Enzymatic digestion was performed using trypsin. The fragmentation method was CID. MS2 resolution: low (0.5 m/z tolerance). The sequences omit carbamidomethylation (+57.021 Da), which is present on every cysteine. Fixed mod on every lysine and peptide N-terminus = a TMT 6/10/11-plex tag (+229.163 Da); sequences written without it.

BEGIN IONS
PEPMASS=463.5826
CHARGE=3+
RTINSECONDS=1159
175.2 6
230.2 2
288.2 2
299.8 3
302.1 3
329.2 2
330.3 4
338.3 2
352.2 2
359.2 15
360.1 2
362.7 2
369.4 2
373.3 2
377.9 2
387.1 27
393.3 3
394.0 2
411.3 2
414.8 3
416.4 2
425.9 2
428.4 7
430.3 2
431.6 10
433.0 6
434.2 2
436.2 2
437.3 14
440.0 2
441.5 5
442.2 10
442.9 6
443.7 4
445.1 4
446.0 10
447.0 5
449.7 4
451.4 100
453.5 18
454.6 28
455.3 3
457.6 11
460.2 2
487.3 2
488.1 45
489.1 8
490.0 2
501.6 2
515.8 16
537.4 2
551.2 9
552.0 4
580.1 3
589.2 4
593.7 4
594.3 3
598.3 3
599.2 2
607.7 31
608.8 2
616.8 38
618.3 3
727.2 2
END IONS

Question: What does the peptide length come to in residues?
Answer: Residue count: 9.

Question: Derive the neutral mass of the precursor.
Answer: 1387.726 Da, obtained as 3 × (m/z − 1.00728).

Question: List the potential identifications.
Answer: EEERQEALR (very high, 99%)

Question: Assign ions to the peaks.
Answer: 175.2: y1; 359.2: y3 or b1; 387.1: b4^2 or y6^2; 442.2: b5-18^2 or y7-18^2; 451.4: y7^2 or b5^2; 457.6: precursor-18^3; 488.1: y4 or b2; 515.8: y8^2 or b6^2; 551.2: b7^2; 589.2: a3; 607.7: b8^2